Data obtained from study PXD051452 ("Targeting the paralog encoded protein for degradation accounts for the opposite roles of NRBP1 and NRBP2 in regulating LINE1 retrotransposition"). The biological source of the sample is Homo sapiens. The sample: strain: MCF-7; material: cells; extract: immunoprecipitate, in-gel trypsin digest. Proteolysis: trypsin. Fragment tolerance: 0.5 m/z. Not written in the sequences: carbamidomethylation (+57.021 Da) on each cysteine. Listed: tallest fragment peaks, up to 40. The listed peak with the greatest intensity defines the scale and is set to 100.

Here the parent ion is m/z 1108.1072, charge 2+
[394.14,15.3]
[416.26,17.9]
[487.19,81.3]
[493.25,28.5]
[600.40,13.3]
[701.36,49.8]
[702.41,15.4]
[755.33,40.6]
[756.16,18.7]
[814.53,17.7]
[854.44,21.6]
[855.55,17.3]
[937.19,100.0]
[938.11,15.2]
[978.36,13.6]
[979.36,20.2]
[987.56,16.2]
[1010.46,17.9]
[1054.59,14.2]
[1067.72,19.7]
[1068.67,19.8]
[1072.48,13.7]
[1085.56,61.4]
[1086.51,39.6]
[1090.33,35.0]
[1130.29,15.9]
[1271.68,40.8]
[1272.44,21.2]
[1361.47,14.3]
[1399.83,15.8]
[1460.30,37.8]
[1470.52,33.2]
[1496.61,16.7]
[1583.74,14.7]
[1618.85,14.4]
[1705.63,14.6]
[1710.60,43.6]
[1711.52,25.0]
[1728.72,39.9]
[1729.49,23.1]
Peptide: LQTPASFAQSVQE[Methyl]LTIALQR (confidence 85%); something else (confidence 15%)
PTMs: methylation on E13 | Molecular formula: C98H163N27O31 | Theoretical neutral mass: 2214.2008 Da | Mass error: -0.4 ppm | Explained intensity: 57% | Bond coverage: 11 of 19 | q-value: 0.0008 | Taxon: Homo sapiens
Annotated peaks: y3 = 416.26 | y4 = 487.19 | y5 = 600.40 | y6 = 701.36 | y7 = 814.53 | y9 = 1085.56 | y11 = 1271.68 | y12 = 1399.83 | y13 = 1470.52 | y17^2 = 937.19 | y18^2 = 987.56 | b11 = 1130.29 | b16 = 1728.72 | y9-17 = 1068.67 | b5-18 = 493.25 | b14-18 = 1496.61 | y6 iso1 = 702.41 | y9 iso1 = 1086.51